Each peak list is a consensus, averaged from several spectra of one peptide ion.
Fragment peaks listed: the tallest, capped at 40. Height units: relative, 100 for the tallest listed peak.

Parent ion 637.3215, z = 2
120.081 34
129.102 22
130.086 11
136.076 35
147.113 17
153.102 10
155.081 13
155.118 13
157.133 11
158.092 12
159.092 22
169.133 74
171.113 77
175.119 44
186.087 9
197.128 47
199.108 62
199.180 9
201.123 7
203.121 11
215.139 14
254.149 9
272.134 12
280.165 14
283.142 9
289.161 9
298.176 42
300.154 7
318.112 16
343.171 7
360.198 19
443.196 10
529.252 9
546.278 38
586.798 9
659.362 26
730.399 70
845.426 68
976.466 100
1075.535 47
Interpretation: TPVMDALWANR
Probability correct: 0.99
Elemental formula: C56H88N16O16S
Protein match: 2,3-bisphosphoglycerate-independent phosphoglycerate mutase (gpmI, P37689)
Stretches of unproven order: none
Labelled peaks: 175.119 is y1, 289.161 is y2, 360.198 is y3, 546.278 is y4, 659.362 is y5, 730.399 is y6, 845.426 is y7, 976.466 is y8, 1075.535 is y9, 586.798 is y10(2+), 199.108 is b2, 298.176 is b3, 158.092 is y1-NH3, 272.134 is y2-NH3, 343.171 is y3-NH3, 529.252 is y4-NH3, 280.165 is b3-H2O, 171.113 is a2, 169.133 is internal PV-CO, 186.087 is internal AN, 197.128 is internal PV, 300.154 is internal DAL, 318.112 is internal MDA, 443.196 is internal PVMD, 159.092 is imm(W)

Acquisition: The sample analysed here came from Escherichia coli. Spectra were acquired by HCD fragmentation.